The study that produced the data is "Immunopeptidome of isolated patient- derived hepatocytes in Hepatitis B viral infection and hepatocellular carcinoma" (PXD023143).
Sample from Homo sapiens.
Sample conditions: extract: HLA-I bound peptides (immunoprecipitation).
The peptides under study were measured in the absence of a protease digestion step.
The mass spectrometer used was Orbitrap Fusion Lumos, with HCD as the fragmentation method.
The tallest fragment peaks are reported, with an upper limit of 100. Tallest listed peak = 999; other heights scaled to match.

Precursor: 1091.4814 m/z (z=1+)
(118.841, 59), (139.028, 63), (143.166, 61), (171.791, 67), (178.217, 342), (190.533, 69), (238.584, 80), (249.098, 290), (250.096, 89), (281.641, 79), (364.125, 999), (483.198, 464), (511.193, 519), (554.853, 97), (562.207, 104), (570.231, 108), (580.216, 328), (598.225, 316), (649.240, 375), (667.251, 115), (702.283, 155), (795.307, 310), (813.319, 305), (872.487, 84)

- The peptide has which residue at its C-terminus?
  The residue is phenylalanine (F).

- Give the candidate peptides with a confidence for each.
  * (pyro)-QHDFSSQIF (almost certain)

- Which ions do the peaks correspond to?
  249.098: b(2)
364.125: b(3)
483.198: a(4)
511.193: b(4)
570.231: a(5)
580.216: b(5)-18
598.225: b(5)
667.251: b(6)-18
795.307: b(7)-18
813.319: b(7)

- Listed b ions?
  b2, b3, b4, b5 and b7.

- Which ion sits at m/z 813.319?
  Identity of m/z 813.319: b(7) - the first 7 residues (QHDFSSQ), charge 1+.

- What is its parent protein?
  Transducin-like enhancer protein 2 (TLE2, Q04725), residues 626 to 634.